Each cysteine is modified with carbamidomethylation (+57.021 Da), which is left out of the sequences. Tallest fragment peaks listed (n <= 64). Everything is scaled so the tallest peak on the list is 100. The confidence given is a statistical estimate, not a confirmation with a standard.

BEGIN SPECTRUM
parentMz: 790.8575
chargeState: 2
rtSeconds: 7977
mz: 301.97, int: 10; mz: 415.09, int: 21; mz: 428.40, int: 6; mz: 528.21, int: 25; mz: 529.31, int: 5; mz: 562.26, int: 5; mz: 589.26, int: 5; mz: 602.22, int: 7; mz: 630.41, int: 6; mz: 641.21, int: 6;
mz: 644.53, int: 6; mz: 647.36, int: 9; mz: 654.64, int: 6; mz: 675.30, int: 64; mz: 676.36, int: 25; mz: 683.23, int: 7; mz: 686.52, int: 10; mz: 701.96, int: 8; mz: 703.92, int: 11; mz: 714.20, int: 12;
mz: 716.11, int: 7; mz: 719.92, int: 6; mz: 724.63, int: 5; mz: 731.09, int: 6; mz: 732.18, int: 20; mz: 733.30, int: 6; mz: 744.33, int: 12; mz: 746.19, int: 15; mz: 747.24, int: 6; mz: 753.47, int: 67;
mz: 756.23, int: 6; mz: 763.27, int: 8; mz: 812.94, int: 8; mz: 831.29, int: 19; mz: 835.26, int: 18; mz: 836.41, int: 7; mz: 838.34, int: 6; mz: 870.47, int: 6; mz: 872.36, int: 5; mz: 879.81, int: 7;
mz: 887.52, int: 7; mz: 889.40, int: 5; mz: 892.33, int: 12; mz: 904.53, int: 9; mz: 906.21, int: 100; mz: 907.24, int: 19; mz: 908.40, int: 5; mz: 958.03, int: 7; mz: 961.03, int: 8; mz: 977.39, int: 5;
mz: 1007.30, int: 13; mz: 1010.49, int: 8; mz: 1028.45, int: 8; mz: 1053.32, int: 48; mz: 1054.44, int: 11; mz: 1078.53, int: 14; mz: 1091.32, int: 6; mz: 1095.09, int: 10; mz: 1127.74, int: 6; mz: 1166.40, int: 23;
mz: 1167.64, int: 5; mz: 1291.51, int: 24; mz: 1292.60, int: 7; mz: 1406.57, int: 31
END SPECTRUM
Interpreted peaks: 746.19 = y8, 906.21 = y9 +C, 1053.32 = y10 +F, 1166.40 = y11 +L, 301.97 = b2 +DW, 415.09 = b3 +I, 528.21 = b4 +L, 675.30 = b5 +F, 835.26 = b6 +C, 1291.51 = b11, 1406.57 = b12 +D, 647.36 = a5, 529.31 = b4 13C, 676.36 = b5 13C, 747.24 = y8 13C, 836.41 = b6 13C, 907.24 = y9 13C, 1054.44 = y10 13C, 1292.60 = b11 13C
Top hit: DWILFCNEGGVDVG, probability 0.99
Modifications: only the fixed ones
Chemical formula: C70H101N17O23S
Monoisotopic mass: 1579.6977 Da
Bond coverage: 7 of 13
Protein's organism: Schizosaccharomyces pombe
Measured neutral mass: 1579.700 Da

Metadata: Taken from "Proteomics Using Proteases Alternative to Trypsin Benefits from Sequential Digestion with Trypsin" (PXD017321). Species sampled: Schizosaccharomyces pombe OY26. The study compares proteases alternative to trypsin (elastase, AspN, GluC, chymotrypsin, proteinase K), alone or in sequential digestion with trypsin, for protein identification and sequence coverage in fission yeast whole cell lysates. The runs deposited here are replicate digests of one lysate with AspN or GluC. Sample details: strain: oy26; material: whole cell lysate; extract: in-gel digest with AspN. Proteolytic enzyme: Asp-N. Peptides were fragmented with CID and the spectra were recorded on LTQ Orbitrap Elite. Fragment tolerance: 0.5 m/z.